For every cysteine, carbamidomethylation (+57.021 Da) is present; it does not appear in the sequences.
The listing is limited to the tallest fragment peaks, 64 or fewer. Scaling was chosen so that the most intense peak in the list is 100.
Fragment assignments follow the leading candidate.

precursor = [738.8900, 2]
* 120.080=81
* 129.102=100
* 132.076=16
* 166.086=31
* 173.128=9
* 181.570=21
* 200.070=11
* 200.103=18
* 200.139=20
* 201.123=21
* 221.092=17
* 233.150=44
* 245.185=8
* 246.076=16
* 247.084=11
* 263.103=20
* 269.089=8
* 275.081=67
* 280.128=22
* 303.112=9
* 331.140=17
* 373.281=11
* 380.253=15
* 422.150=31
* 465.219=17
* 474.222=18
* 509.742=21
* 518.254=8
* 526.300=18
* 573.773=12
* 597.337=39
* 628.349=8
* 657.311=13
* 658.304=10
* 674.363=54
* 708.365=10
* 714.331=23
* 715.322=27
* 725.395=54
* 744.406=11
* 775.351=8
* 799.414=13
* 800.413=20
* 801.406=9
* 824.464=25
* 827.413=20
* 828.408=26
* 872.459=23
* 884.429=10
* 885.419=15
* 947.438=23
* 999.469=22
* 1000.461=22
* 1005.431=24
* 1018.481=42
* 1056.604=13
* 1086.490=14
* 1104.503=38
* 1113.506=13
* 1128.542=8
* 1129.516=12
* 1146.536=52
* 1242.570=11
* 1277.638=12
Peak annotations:
mz,ion
245.185,y2 +IL
373.281,y3 +K
1277.638,y12
200.139,b2 +AK
1005.431,b10
1104.503,b11 +V
1086.490,b11-H2O
Peptide matches:
- AKTNADTDGMVKIL | 0.65
Observed mass: 1475.765 Da

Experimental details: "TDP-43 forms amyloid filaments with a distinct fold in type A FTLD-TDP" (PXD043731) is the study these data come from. Organism of origin: Homo sapiens. For digestion, chymotrypsin was used. The peptide ions were fragmented by HCD; the mass spectrometer was Orbitrap Eclipse.